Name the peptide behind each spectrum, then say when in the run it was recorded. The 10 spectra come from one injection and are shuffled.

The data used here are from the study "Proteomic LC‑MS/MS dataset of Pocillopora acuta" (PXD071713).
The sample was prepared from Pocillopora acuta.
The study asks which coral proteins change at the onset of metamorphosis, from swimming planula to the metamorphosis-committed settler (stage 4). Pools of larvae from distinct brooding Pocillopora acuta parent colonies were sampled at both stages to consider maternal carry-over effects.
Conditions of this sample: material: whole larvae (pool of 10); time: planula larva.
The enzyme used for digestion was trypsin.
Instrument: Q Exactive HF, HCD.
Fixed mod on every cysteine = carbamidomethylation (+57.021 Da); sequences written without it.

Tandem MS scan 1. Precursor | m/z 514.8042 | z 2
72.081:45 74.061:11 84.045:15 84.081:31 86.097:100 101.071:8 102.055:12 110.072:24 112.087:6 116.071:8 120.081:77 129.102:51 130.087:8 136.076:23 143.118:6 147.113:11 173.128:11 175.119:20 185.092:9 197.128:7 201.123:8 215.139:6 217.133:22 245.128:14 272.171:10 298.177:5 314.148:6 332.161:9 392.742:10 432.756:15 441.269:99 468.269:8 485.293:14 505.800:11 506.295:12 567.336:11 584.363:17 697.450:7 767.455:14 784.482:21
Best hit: TTEIRRPR (98%)
Fragment ions: 86.097: immonium L/I, 175.119: y(1), 584.363: y(4), 84.045: immonium E-H2O, 506.295: precursor-NH3²⁺, 102.055: immonium E, 567.336: y(4)-NH3, 74.061: a(1), 505.800: precursor-H2O²⁺, 272.171: y(2), 185.092: b(2)-H2O, 697.450: y(5), 112.087: immonium R-NH3
RT (min): 27.9

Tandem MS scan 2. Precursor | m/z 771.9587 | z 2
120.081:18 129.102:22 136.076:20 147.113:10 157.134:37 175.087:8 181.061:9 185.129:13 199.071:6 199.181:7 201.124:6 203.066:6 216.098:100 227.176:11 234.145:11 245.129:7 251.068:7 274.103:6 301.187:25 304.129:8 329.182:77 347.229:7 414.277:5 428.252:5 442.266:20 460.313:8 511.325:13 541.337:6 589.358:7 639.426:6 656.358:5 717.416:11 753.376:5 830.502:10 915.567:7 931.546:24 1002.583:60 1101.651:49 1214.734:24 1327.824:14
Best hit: SQLLVATLQELLSK (99%)
Fragment ions: 216.098: b(2), 329.182: b(3), 1002.583: y(9), 1101.651: y(10), 301.187: a(3), 1214.734: y(11), 931.546: y(8), 129.102: y(1)-H2O, 442.266: b(4), 1327.824: y(12), 227.176: int LL, 717.416: y(6), 234.145: y(2), 830.502: y(7), 147.113: y(1), 460.313: y(4), 347.229: y(3), 199.181: int LL-CO, 589.358: y(5), 201.124: int LS, 199.071: b(2)-NH3, 541.337: b(5)
RT (min): 54.9

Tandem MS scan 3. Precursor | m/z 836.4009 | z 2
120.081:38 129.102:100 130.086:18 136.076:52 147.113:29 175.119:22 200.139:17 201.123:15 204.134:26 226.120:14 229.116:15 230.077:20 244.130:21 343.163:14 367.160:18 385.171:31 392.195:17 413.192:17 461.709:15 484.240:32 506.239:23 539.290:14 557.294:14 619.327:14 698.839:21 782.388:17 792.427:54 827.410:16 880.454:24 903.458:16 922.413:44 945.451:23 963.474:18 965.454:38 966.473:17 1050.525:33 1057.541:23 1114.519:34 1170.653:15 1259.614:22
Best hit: FQHSNIYYINGMGK (99%)
Fragment ions: 129.102: y(1)-H2O, 136.076: immonium Y, 120.081: immonium F, 147.113: y(1), 204.134: y(2), 506.239: y(5), 945.451: y(8), 1259.614: y(11), 698.839: y(12)²⁺, 130.086: y(1)-NH3, 392.195: y(4), 413.192: b(3), 782.388: y(7), 619.327: y(6)
RT (min): 26.5

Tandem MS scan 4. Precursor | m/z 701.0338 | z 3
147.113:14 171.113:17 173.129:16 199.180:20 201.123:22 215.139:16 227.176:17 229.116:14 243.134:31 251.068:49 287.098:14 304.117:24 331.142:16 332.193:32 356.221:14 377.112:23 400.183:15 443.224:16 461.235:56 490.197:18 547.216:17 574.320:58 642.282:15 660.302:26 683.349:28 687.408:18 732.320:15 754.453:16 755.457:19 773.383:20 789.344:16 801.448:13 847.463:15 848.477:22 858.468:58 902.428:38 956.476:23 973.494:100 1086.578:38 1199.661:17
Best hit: GICSEILELLDGNLIENAK (99%)
Fragment ions: 973.494: y(9), 574.320: y(5), 858.468: y(8), 461.235: y(4), 1086.578: y(10), 902.428: b(8), 332.193: y(3), 243.134: int EI, 660.302: b(6), 956.476: y(9)-NH3, 377.112: int CSE, 201.123: y(2)-NH3, 773.383: b(7), 199.180: int IL-CO, 687.408: y(6), 490.197: int ICSE, 227.176: int IL, 547.216: b(5), 1199.661: y(11), 171.113: b(2), 215.139: int EI-CO, 331.142: b(3), 443.224: y(4)-H2O, 400.183: int LDGN, 147.113: y(1), 287.098: int DGN, 229.116: int LD, 801.448: y(7)
RT (min): 58.1

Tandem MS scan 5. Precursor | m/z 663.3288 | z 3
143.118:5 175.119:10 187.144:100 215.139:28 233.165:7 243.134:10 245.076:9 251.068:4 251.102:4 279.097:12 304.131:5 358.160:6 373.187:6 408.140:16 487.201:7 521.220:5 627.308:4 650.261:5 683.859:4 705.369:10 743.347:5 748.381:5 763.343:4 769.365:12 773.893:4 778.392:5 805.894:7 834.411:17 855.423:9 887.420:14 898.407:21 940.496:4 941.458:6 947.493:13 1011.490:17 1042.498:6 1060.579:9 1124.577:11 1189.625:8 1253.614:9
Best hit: TLYDELELIEGM(ox)KFDR (99%)
Fragment ions: 187.144: a(2), 215.139: b(2), 898.407: y(7), 834.411: y(7)-CH4SO, 1011.490: y(8), 408.140: int YDE, 887.420: y(14)²⁺, 947.493: y(8)-CH4SO, 279.097: int YD, 769.365: y(6), 1124.577: y(9), 175.119: y(1), 705.369: y(6)-CH4SO, 243.134: int EL, 1253.614: y(10), 1060.579: y(9)-CH4SO, 245.076: int DE, 855.423: y(14)-CH4SO²⁺, 1189.625: y(10)-CH4SO, 805.894: y(13)²⁺, 487.201: int DELE, 358.160: int DEL, 521.220: int LYDE, 748.381: y(12)²⁺, 773.893: y(13)-CH4SO²⁺, 683.859: y(11)²⁺, 627.308: y(10)²⁺, 251.102: int YD-CO
RT (min): 41.6

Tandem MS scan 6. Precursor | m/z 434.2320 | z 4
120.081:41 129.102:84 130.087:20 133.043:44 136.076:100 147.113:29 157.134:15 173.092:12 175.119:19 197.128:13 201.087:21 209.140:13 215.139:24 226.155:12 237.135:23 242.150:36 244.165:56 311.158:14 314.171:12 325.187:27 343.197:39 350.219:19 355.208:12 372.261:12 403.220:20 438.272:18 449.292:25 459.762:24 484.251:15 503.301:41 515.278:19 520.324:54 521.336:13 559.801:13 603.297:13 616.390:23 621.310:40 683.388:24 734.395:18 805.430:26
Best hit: LQTLCAEIAIHEAHK (99%)
Fragment ions: 129.102: y(1)-H2O, 133.043: immonium C(cam), 621.310: y(5), 343.197: b(3), 242.150: b(2), 147.113: y(1), 325.187: b(3)-H2O, 805.430: y(7), 459.762: y(8)²⁺, 403.220: y(7)²⁺, 130.087: y(1)-NH3, 515.278: y(9)-H2O²⁺, 438.272: b(4)-H2O, 734.395: y(6), 484.251: y(4), 311.158: y(5)²⁺, 559.801: y(10)²⁺, 603.297: y(5)-H2O, 355.208: y(3), 314.171: int AEI
RT (min): 26.4

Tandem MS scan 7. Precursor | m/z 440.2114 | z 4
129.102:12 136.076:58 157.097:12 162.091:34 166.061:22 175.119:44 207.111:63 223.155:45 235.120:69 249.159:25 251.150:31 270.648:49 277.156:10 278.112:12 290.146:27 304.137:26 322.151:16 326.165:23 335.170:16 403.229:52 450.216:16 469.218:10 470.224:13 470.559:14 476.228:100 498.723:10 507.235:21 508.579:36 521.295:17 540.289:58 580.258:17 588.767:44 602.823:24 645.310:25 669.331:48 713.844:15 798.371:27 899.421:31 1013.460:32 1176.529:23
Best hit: FSPHIYNTEEHIDR (99%)
Fragment ions: 476.228: y(11)³⁺, 235.120: int PH, 207.111: a(2), 540.289: y(4), 136.076: immonium Y, 403.229: y(3), 270.648: y(4)²⁺, 669.331: y(5), 223.155: int HI-CO, 175.119: y(1), 588.767: y(9)²⁺, 508.579: y(12)³⁺, 1013.460: y(8), 251.150: int HI, 899.421: y(7), 290.146: y(2), 798.371: y(6), 645.310: y(10)²⁺, 249.159: int IY-CO, 326.165: y(5)-H2O²⁺, 1176.529: y(9), 507.235: y(8)²⁺, 580.258: y(9)-NH3²⁺, 450.216: y(7)²⁺, 335.170: y(5)²⁺, 322.151: int SPH, 713.844: y(11)²⁺, 278.112: int YN, 277.156: int IY, 498.723: y(8)-NH3²⁺, 469.218: b(4)
RT (min): 21.7

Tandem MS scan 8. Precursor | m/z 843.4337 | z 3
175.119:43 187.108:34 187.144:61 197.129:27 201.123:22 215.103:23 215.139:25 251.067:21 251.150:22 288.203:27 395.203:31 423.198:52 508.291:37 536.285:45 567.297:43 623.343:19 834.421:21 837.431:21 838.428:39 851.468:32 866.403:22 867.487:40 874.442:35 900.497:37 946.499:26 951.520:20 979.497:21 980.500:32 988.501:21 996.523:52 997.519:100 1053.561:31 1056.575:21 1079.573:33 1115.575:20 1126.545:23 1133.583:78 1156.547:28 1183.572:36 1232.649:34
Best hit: IGDHITGGDLFGIVHENTLLNHR (90%)
Fragment ions: 1133.583: y(9), 187.144: int IT-CO, 996.523: y(8), 423.198: b(4), 536.285: b(5), 175.119: y(1), 567.297: y(9)²⁺, 867.487: y(7), 508.291: a(5), 1183.572: b(12), 1232.649: y(10), 395.203: a(4), 1053.561: y(19)²⁺, 197.129: int IT-H2O, 946.499: y(17)²⁺, 215.139: int IT, 1126.545: b(11), 866.403: b(9), 251.150: int HI, 988.501: y(18)-NH3²⁺, 979.497: b(10), 837.431: precursor-H2O³⁺, 1115.575: y(9)-H2O
RT (min): 36.5

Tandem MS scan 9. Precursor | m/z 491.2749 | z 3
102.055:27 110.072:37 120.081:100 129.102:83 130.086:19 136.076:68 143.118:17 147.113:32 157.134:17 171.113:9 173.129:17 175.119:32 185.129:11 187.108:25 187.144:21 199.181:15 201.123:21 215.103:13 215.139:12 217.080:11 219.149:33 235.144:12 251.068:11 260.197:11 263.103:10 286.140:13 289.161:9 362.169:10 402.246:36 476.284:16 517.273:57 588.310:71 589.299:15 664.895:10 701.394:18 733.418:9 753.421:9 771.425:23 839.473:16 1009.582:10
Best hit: LAKLESELADINR (99%)
Fragment ions: 588.310: y(5), 517.273: y(4), 402.246: y(3), 175.119: y(1), 102.055: immonium E, 771.425: b(7), 701.394: y(6), 157.134: a(2), 185.129: b(2), 289.161: y(2), 753.421: b(7)-H2O
RT (min): 28.0

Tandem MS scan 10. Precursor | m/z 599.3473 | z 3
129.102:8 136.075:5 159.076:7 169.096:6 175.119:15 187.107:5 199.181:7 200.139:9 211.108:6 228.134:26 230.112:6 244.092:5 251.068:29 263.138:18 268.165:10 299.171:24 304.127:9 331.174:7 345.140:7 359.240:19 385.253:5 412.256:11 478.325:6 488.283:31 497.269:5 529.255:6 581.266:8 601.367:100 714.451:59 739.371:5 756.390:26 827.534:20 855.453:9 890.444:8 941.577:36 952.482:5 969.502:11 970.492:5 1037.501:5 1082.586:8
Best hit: VQALTQDVNLILEALR (99%)
Fragment ions: 601.367: y(5), 714.451: y(6), 941.577: y(8), 488.283: y(4), 228.134: b(2), 756.390: b(7), 299.171: b(3), 827.534: y(7), 359.240: y(3), 175.119: y(1), 969.502: b(9), 412.256: b(4), 200.139: a(2), 855.453: b(8), 1082.586: b(10), 345.140: int TQD, 211.108: b(2)-NH3, 230.112: int TQ, 244.092: int QD, 952.482: b(9)-NH3
RT (min): 56.9